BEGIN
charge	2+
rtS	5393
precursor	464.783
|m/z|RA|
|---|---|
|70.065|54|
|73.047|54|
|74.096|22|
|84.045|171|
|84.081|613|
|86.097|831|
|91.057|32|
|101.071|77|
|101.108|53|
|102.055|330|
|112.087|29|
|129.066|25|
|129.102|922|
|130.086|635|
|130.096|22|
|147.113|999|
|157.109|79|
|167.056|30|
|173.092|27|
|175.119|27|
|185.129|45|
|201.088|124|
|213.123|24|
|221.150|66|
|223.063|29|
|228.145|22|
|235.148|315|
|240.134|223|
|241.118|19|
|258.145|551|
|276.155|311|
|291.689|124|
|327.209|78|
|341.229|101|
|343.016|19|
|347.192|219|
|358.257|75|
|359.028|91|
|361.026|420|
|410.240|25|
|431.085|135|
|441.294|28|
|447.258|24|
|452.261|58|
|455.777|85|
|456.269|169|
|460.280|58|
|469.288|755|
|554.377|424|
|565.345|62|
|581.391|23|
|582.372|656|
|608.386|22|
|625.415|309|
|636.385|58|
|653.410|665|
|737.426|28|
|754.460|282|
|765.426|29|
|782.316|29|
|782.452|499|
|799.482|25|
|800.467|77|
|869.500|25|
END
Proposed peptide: RAIQIAEK
Confidence: very high, 99%
Also possible: none found
Modified residues: none
Calculated mass: 927.5502 Da
Matched intensity: 86%
Bond coverage: 6 of 7
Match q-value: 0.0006
Protein match: 4-hydroxy-3-methylbut-2-enyl diphosphate reductase (ispH, P65185)
Position in protein: 17-24
Organism: Helicobacter pylori
Observed mass: 927.551 Da
Assigned peaks:
ion	m/z
imm. E-H2O	84.045
imm. K-NH3	84.081
imm. L/I	86.097
imm. Q	101.071
imm. K	101.108
imm. E	102.055
imm. R-NH3	112.087
y1-H2O	129.102
y1-NH3	130.086
y1	147.113
AE-CO internal	173.092
AI internal	185.129
AE internal	201.088
b2	228.145
b4++	235.148
y2-H2O	258.145
y2	276.155
b5++	291.689
b6++	327.209
b3	341.229
y3	347.192
a4	441.294
b4-NH3	452.261
precursor-H2O++	455.777
precursor-NH3++	456.269
y4	460.280
b4	469.288
a5	554.377
b5-NH3	565.345
b5	582.372
a6	625.415
b6-NH3	636.385
b6	653.410
a7	754.460
b7-NH3	765.426
b7	782.452

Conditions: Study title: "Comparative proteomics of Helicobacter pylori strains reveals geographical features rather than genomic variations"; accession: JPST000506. The sample: organism: Helicobacter pylori. The digestion used trypsin.